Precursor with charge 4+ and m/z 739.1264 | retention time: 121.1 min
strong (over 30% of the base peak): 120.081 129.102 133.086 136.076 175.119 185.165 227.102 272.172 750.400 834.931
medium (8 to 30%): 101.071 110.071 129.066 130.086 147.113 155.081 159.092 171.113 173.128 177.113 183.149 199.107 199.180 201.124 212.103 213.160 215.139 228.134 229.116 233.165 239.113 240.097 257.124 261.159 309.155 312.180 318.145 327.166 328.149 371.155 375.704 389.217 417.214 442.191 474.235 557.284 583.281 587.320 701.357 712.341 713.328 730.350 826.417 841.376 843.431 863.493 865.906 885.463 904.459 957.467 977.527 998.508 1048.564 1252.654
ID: QQPTQFINPETPGYVGFANLPNQVHR via the M+1 peak - 0.90
Modified residues: none
Elemental formula: C133H198N38O39
Explained intensity: 70%
Protein's organism: Homo sapiens
Observed mass: 2952.476 Da (M+1 peak)
Assigned peaks: [(120.081, "Imm-F"), (750.400, "y6"), (136.076, "Imm-Y"), (834.931, "y15^2+"), (175.119, "y1"), (227.102, "int. PE"), (730.350, "b6"), (583.281, "b5"), (233.165, "int. FI-CO"), (1252.654, "y11"), (713.328, "b6-NH3"), (328.149, "int. PET"), (199.107, "int. PT"), (327.166, "int. QPT"), (318.145, "int. PGY"), (101.071, "a1"), (110.071, "Imm-H"), (375.704, "y6^2+"), (1048.564, "y9"), (474.235, "int. PTQF"), (977.527, "y8"), (228.134, "int. IN"), (885.463, "y16^2+"), (212.103, "int. NP"), (171.113, "int. PT-CO"), (998.508, "y18^2+"), (312.180, "y2"), (309.155, "int. QPT-H2O"), (257.124, "b2"), (155.081, "int. PG"), (712.341, "b6-H2O"), (442.191, "int. NPET"), (261.159, "int. FI"), (389.217, "int. QFI"), (957.467, "b8"), (240.097, "b2-NH3"), (701.357, "int. PTQFIN"), (587.320, "int. PTQFI"), (417.214, "int. PGYV"), (863.493, "y7"), (826.417, "b7-NH3"), (239.113, "b2-H2O"), (843.431, "b7")]

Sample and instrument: The biological source of the sample is Homo sapiens. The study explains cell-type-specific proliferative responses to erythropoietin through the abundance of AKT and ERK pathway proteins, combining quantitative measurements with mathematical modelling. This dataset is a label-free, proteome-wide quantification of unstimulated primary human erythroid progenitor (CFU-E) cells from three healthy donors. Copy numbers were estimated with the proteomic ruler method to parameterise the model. Sample details: strain: primary erythroid progenitor (CFU-E) cells; material: whole cell lysate; clinical group: healthy donor; treatment: unstimulated, growth factor deprived; method: label-free LC-MS/MS, Q Exactive. Digestion of the proteins employed trypsin. Ions fragmented via HCD.